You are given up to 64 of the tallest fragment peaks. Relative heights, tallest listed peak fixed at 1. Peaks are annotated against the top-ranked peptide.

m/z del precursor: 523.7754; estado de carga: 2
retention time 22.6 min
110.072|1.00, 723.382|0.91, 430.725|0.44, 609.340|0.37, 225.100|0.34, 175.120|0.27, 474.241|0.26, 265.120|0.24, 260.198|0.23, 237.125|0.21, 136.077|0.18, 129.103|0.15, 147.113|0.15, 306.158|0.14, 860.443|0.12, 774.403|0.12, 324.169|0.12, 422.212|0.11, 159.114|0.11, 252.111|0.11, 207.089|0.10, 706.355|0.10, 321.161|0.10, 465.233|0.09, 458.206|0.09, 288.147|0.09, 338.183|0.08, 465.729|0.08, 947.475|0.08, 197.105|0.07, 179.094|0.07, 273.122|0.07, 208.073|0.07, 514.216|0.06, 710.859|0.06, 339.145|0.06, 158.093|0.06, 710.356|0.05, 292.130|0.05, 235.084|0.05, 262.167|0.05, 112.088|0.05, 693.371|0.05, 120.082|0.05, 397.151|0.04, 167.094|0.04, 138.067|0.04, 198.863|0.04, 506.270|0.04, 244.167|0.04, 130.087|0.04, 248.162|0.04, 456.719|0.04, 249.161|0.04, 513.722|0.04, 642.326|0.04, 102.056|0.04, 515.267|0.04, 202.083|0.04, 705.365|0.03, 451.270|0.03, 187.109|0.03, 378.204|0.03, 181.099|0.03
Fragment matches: 110.072 = Imm-H, 723.382 = y6, 430.725 = y7^2+, 609.340 = y5, 225.100 = internal-SH, 175.120 = y1, 474.241 = y8^2+, 136.077 = Imm-Y, 306.158 = b3-H2O, 860.443 = y7, 324.169 = b3, 422.212 = y7-NH3^2+, 159.114 = a2, 252.111 = internal-HN, 207.089 = internal-SH-H2O, 706.355 = y6-NH3, 321.161 = y2-NH3, 465.233 = y8-H2O^2+, 338.183 = y2, 465.729 = y8-NH3^2+, 947.475 = y8, 197.105 = internal-SH-CO, 273.122 = internal-NSA, 339.145 = internal-SHN, 158.093 = y1-NH3, 112.088 = Imm-R-NH3, 515.267 = parent-NH3^2+, 202.083 = internal-NS, 451.270 = y3, 187.109 = b2
First choice: VSHNSAIYR
Chance of being right: 0.99
Lower-ranked matches: -
Modifications: none
Formula: C45H71N15O14
Precursor error: +5.5 ppm
Intensity explained: 70%
Cleavages seen: 7 of 8
Protein: NADH-cytochrome b5 reductase 1 (CBR1, Q59P03)
Protein's organism: Candida albicans

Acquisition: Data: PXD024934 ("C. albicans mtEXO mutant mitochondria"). The sample was taken from Candida albicans. Experimental condition: material: isolated mitochondria; extract: FASP trypsin digest. Proteolytic enzyme: trypsin. The instrument in this experiment was LTQ Orbitrap Elite; ions were fragmented by HCD.